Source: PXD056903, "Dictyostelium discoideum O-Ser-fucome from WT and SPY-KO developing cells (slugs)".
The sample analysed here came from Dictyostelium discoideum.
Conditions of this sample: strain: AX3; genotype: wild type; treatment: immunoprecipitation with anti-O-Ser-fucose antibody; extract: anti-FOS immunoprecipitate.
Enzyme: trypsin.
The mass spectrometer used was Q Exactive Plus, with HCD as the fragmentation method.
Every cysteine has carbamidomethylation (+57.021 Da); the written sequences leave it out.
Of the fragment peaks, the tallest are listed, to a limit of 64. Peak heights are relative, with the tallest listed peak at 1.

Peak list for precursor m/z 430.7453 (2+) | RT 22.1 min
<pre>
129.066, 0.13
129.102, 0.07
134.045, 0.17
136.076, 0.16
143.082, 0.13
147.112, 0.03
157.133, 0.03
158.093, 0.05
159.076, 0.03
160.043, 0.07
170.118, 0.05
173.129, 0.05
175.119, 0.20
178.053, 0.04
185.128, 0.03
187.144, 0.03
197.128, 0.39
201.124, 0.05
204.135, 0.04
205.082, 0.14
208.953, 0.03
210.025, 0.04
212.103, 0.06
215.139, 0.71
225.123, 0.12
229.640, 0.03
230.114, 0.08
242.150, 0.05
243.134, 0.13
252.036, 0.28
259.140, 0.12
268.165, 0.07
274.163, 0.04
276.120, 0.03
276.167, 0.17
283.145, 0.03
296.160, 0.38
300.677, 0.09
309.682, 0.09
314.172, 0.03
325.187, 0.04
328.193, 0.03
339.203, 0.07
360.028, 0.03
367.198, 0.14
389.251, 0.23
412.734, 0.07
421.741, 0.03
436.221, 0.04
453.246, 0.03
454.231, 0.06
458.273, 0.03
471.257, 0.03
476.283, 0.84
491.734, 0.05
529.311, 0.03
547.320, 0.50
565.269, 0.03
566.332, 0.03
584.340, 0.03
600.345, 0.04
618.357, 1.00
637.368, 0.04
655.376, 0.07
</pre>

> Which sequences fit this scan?
EIAASLTR
Reliability: secure, 99%

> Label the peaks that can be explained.
y1 (175.119); y2 (276.167); y3 (389.251); y4 (476.283); y5 (547.320); y5 2+ (274.163); y6 (618.357); y6 2+ (309.682); b2 (243.134); b3 (314.172); y1-NH3 (158.093); y2-NH3 (259.140); y4-H2O (458.273); y4-H2O 2+ (229.640); y5-H2O (529.311); y6-H2O (600.345); y6-H2O 2+ (300.677); b2-H2O (225.123); b3-H2O (296.160); b4-H2O (367.198); b5-H2O (454.231); a2 (215.139); prec-H2O 2+ (421.741); internal AA (143.082); internal IA-CO (157.133); internal AS (159.076); internal SL-CO (173.129); internal IA (185.128); internal SL (201.124); internal AAS-H2O (212.103); internal AAS (230.114)

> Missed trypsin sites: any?
No, none.